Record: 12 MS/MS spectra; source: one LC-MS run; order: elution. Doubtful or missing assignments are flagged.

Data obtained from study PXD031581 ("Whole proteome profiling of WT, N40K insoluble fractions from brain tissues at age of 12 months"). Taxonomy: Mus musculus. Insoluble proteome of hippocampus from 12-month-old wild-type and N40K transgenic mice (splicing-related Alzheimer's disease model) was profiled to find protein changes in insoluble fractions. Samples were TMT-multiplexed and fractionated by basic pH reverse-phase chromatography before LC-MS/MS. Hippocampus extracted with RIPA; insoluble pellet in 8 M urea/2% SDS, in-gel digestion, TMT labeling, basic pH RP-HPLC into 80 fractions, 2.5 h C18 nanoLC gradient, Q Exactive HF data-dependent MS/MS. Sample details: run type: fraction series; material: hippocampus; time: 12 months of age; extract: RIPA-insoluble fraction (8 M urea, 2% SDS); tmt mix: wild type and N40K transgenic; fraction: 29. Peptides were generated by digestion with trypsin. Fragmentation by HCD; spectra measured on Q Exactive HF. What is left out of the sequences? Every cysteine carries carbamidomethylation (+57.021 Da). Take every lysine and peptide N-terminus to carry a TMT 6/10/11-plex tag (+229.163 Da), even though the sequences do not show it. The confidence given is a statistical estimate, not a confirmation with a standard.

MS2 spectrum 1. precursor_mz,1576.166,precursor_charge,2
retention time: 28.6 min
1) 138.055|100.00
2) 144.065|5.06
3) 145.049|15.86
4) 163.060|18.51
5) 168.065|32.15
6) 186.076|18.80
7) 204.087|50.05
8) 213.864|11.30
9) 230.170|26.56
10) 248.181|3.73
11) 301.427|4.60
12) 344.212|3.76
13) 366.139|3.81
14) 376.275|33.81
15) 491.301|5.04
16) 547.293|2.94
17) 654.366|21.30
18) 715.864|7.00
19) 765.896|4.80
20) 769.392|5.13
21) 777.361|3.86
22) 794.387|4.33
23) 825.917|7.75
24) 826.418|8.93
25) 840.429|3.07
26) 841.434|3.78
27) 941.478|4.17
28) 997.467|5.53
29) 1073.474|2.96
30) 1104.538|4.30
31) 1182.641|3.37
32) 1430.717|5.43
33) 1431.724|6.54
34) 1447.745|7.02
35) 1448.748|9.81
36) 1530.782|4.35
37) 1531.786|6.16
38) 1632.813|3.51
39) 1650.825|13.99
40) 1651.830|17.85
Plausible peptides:
* N(+1702.58)YTADYDK as its M+1 isotope | 90%
Modified residues: an N-glycan of composition HexNAc2Hex8 on N1; Cleavages seen: 7 of 7
Annotated peaks: y1 376.275 | y2 491.301 | y3 654.366 | y4 769.392 | y5 840.429 | y6 941.478 | y7 1104.538 | b1 344.212 | b5 794.387 | b5-NH3 777.361 | HexNAc fragment 138.055 | HexNAc fragment 144.065 | HexNAc-2H2O 168.065 | HexNAc-H2O 186.076 | HexNAc 204.087 | HexHexNAc 366.139 | Y1++ 825.917 | Y0 1447.745 | Y1 1650.825 | cleaved tag 230.170 | Y1++ isotope 826.418 | y5 isotope 841.434 | Y0 isotope 1448.748 | Y1 isotope 1651.830

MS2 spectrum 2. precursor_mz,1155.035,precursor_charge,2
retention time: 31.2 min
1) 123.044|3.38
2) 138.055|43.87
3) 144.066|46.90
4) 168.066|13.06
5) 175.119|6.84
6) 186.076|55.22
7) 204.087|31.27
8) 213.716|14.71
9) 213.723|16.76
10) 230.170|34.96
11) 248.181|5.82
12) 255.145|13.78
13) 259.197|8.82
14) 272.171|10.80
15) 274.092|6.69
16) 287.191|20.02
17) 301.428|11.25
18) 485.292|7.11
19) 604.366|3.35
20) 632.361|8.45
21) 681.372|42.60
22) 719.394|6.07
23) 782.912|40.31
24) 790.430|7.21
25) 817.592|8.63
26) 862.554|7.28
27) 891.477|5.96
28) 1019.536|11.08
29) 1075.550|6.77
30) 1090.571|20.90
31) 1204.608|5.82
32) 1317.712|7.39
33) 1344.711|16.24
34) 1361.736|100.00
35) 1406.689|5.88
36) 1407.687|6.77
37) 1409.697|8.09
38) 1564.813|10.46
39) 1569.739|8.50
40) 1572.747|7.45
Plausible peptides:
* GPTFSATQAPR with O-linked sugar of composition HexNAc1Hex1NeuAc2 (+947.323 Da); the site is not settled | 90%
Annotated peaks: y1 175.119 | y2 272.171 | y10 1075.550 | b1 287.191 | b3 485.292 | b4 632.361 | b5 719.394 | b6 790.430 | b7 891.477 | b8 1019.536 | b9 1090.571 | y2-NH3 255.145 | a1 259.197 | a4 604.366 | HexNAc fragment 138.055 | HexNAc fragment 144.066 | HexNAc-2H2O 168.066 | HexNAc-H2O 186.076 | HexNAc 204.087 | NeuAc-H2O 274.092 | Y0++ 681.372 | Y1++ 782.912 | Y0 1361.736 | Y1 1564.813 | cleaved tag 230.170

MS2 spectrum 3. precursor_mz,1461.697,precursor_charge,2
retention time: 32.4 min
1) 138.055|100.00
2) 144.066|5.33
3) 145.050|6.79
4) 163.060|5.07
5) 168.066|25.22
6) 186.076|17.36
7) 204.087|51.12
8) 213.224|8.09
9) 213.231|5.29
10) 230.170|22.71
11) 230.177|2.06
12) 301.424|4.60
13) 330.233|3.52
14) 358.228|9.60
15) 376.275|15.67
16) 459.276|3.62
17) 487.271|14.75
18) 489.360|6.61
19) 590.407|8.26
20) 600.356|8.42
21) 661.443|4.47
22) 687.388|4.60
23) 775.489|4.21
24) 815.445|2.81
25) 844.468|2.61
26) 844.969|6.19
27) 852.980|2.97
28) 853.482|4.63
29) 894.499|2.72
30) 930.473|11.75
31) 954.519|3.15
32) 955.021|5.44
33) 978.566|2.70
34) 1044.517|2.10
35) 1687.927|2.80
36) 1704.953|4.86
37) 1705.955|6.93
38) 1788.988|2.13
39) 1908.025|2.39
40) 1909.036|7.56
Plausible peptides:
* QELSQDN(+1216.42)ATLK as its M+1 isotope | 90%
Modified residues: an N-glycan of composition HexNAc2Hex5 on N7; Cleavages seen: 10 of 10
Annotated peaks: y1 376.275 | y2 489.360 | y3 590.407 | y4 661.443 | y5 775.489 | b1 358.228 | b2 487.271 | b3 600.356 | b4 687.388 | b5 815.445 | b6 930.473 | b7 1044.517 | a1 330.233 | a2 459.276 | HexNAc fragment 138.055 | HexNAc fragment 144.066 | HexNAc-2H2O 168.066 | HexNAc-H2O 186.076 | HexNAc 204.087 | Y0++ 852.980 | Y1++ 954.519 | Y0 1704.953 | Y1 1908.025 | cleaved tag 230.170 | Y0++ isotope 853.482 | Y1++ isotope 955.021 | Y0 isotope 1705.955 | Y1 isotope 1909.036

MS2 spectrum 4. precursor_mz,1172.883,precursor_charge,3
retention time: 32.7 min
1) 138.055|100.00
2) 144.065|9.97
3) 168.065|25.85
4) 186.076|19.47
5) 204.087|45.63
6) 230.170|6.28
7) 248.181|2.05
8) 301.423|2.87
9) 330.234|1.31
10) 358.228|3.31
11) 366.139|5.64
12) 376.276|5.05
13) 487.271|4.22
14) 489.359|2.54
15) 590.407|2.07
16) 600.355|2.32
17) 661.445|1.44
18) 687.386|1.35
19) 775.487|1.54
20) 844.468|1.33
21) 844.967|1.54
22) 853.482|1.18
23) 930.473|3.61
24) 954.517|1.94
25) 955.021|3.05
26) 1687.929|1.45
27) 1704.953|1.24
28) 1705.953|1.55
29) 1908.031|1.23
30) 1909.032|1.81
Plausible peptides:
* QELSQDNATLK plus an N-glycan near 1810 Da; its composition is open, taking the precursor as the M+2 isotope peak | 90%
Annotated peaks: y1 376.276 | y2 489.359 | y3 590.407 | y4 661.445 | y5 775.487 | b1 358.228 | b2 487.271 | b3 600.355 | b4 687.386 | b6 930.473 | a1 330.234 | HexNAc fragment 138.055 | HexNAc fragment 144.065 | HexNAc-2H2O 168.065 | HexNAc-H2O 186.076 | HexNAc 204.087 | HexHexNAc 366.139 | Y1++ 954.517 | Y0 1704.953 | Y1 1908.031 | cleaved tag 230.170 | Y1++ isotope 955.021 | Y0 isotope 1705.953 | Y1 isotope 1909.032

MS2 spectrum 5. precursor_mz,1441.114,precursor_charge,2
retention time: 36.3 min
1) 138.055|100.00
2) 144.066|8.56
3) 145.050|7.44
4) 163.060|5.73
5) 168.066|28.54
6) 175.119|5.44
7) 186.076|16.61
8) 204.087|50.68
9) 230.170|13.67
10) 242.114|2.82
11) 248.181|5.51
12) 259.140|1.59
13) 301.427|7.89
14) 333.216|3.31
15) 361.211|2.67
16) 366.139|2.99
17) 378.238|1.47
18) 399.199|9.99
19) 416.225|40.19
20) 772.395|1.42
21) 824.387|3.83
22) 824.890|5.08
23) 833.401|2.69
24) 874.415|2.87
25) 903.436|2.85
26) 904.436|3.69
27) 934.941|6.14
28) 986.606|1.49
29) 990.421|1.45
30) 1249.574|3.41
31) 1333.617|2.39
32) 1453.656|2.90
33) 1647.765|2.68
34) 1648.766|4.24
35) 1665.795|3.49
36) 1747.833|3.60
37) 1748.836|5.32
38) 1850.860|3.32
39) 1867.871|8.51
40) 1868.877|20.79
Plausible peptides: no confident match

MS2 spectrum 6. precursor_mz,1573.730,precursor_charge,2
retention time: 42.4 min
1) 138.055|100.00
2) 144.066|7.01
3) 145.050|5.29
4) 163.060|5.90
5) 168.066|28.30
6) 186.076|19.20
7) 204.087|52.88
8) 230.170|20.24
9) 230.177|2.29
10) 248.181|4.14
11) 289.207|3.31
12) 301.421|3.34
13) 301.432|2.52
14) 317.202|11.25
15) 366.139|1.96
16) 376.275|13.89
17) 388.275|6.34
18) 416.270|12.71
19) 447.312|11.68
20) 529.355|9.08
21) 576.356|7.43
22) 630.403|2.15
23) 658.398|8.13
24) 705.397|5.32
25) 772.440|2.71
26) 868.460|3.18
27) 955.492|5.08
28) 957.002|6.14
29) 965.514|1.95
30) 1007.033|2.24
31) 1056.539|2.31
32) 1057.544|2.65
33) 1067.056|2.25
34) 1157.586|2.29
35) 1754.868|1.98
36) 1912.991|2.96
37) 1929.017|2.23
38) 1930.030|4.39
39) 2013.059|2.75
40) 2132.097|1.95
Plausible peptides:
* SVLEN(+1216.42)TTSYEEAK as its M+1 isotope | 90%
Modified residues: an N-glycan of composition HexNAc2Hex5 on N5; Cleavages seen: 12 of 12; Organism: Mus musculus
Annotated peaks: y1 376.275 | y2 447.312 | y3 576.356 | y4 705.397 | y5 868.460 | y6 955.492 | y7 1056.539 | y8 1157.586 | b1 317.202 | b2 416.270 | b3 529.355 | b4 658.398 | b5 772.440 | a1 289.207 | a2 388.275 | a4 630.403 | HexNAc fragment 138.055 | HexNAc fragment 144.066 | HexNAc-2H2O 168.066 | HexNAc-H2O 186.076 | HexNAc 204.087 | HexHexNAc 366.139 | Y0 1929.017 | Y1 2132.097 | cleaved tag 230.170 | y7 isotope 1057.544 | Y0 isotope 1930.030

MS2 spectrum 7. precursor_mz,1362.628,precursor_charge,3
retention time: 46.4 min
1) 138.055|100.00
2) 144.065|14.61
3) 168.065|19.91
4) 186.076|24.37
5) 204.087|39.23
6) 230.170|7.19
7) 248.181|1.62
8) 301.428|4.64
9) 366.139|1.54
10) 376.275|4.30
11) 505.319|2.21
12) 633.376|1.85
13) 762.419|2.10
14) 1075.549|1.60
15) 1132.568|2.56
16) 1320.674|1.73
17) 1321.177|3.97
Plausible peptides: unidentified

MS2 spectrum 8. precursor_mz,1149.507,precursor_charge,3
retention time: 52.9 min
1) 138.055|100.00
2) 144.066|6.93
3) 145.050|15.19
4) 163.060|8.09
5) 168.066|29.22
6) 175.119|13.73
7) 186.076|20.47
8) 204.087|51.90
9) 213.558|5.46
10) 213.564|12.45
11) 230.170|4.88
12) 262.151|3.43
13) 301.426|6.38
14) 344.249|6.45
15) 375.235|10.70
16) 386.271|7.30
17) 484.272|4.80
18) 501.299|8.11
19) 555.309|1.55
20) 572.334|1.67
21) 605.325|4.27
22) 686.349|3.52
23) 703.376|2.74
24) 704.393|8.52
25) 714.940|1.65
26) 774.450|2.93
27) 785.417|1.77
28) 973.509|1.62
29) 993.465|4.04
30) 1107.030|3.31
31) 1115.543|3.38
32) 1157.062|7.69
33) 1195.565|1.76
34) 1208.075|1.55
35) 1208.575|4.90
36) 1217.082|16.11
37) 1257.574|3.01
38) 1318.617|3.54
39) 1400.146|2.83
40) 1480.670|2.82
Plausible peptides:
* RDAMVGN(+1216.42)YTCEVTELSR | 90%
Modified residues: an N-glycan of composition HexNAc2Hex5 on N7; Cleavages seen: 11 of 16; Organism: Mus musculus
Annotated peaks: y1 175.119 | y2 262.151 | y3 375.235 | y5 605.325 | y6 704.393 | y8 993.465 | y10 1257.574 | b1 386.271 | b2 501.299 | b3 572.334 | b4 703.376 | b7 973.509 | b2-NH3 484.272 | b3-NH3 555.309 | b4-NH3 686.349 | b5-NH3 785.417 | HexNAc fragment 138.055 | HexNAc fragment 144.066 | HexNAc-2H2O 168.066 | HexNAc-H2O 186.076 | HexNAc 204.087 | Y0++ 1115.543 | Y1++ 1217.082 | Y2++ 1318.617 | Y4++ 1480.670 | cleaved tag 230.170

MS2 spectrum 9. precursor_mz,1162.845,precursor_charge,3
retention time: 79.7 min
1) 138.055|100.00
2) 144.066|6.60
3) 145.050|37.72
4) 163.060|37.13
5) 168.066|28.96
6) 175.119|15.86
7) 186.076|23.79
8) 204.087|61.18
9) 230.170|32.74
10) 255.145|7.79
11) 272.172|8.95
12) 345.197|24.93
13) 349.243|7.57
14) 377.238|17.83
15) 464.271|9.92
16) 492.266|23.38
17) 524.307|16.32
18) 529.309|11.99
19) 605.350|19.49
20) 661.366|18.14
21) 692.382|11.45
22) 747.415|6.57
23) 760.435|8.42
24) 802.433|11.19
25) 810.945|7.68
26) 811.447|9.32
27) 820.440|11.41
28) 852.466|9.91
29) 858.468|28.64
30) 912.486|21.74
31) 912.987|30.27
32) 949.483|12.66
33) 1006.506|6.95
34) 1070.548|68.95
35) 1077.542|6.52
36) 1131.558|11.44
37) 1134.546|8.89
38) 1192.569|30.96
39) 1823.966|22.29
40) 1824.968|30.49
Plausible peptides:
* FFHVN(+1864.63)GSAFLPR as its M+1 isotope | 90%
Modified residues: an N-glycan of composition HexNAc2Hex9 on N5; Cleavages seen: 7 of 11; Organism: Mus musculus
Annotated peaks: y1 175.119 | y2 272.172 | y7 747.415 | b1 377.238 | b2 524.307 | b3 661.366 | b4 760.435 | y2-NH3 255.145 | a1 349.243 | HexNAc fragment 138.055 | HexNAc fragment 144.066 | HexNAc-2H2O 168.066 | HexNAc-H2O 186.076 | HexNAc 204.087 | Y0++ 810.945 | Y1++ 912.486 | Y1 1823.966 | cleaved tag 230.170 | Y0++ isotope 811.447 | Y1++ isotope 912.987 | Y1 isotope 1824.968

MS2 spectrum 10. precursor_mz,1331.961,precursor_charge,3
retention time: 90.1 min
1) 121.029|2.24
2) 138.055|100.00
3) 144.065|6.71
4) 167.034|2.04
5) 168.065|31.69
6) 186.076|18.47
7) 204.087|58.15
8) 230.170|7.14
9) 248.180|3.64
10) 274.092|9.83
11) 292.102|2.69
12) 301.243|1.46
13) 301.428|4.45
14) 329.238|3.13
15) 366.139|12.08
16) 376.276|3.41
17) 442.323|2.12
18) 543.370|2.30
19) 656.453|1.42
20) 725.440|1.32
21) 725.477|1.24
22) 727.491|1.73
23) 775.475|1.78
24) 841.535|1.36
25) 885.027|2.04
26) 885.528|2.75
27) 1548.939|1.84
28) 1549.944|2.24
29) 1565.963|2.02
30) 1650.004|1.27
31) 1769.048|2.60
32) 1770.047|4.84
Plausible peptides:
* VLTLANFTTK carrying about 2426 Da of N-glycan of unsettled composition, taking the precursor as the M+2 isotope peak | 90%
Annotated peaks: y1 376.276 | y4 725.440 | b1 329.238 | b2 442.323 | b3 543.370 | b4 656.453 | b5 727.491 | b6 841.535 | a1 301.243 | HexNAc fragment 138.055 | HexNAc fragment 144.065 | HexNAc-2H2O 168.065 | HexNAc-H2O 186.076 | HexNAc 204.087 | HexHexNAc 366.139 | Y1++ 885.027 | Y0 1565.963 | Y1 1769.048 | cleaved tag 230.170 | Y1++ isotope 885.528 | Y1 isotope 1770.047

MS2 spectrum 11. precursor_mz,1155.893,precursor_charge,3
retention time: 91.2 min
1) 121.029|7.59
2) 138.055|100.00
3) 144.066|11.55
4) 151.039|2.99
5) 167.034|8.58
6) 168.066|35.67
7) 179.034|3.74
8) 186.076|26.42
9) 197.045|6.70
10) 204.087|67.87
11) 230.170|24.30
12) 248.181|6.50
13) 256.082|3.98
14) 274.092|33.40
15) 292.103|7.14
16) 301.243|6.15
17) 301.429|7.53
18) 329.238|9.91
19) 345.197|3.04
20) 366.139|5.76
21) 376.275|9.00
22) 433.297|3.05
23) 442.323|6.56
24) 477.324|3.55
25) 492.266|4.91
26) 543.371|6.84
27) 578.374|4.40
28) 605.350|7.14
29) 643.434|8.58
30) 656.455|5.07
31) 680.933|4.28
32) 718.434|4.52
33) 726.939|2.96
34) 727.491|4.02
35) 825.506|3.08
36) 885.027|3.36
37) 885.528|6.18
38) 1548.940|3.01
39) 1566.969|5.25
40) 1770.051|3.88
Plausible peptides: none found

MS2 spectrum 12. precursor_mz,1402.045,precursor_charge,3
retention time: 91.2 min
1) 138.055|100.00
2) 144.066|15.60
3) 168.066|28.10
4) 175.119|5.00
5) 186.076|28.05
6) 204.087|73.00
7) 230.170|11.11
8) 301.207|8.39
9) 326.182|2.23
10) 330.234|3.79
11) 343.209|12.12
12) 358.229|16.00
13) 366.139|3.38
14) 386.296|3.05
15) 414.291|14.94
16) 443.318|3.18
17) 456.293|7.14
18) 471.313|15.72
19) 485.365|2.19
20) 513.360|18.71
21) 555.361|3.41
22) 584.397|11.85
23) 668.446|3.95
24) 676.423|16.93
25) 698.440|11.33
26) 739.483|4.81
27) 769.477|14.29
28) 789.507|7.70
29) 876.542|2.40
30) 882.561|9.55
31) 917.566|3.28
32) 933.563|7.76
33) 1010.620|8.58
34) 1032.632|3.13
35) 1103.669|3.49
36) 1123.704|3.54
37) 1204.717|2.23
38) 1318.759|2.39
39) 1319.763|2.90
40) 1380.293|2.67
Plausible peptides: none found